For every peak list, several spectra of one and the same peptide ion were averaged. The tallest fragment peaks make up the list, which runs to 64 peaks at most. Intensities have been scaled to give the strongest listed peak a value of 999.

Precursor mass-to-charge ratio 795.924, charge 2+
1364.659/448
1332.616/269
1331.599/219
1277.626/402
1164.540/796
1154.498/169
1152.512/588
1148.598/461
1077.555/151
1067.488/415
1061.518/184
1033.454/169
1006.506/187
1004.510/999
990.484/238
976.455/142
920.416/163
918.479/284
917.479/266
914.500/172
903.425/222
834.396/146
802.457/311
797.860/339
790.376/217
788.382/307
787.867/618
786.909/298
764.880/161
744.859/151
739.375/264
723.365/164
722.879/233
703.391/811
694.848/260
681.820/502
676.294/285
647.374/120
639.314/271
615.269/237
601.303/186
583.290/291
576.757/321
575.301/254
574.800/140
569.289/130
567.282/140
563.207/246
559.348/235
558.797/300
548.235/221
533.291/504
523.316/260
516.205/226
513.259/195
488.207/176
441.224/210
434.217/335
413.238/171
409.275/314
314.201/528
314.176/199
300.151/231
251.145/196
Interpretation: LLSLC(cam)SDVGLVAESK
Posterior probability: 0.99
Modified residues: carbamidomethylation on C5 | Calculated mass: 1589.8335 Da | Intensity explained: 39%
Ion assignments:
y(4)+	434.217
y(5)+	533.291
y(7)+	703.391
y(8)+	802.457
y(9)+	917.479
y(10)+	1004.510
y(11)+	1164.540
y(12)+	1277.626
y(12)++	639.314
y(13)+	1364.659
y(14)++	739.375
b(3)+	314.201
b(4)-H2O+	409.275
precursor-H2O++	786.909
int VAE	300.151
int LVAE	413.238
y(9)+ iso1	918.479

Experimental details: This one is from Zea mays. Frag. method: CID.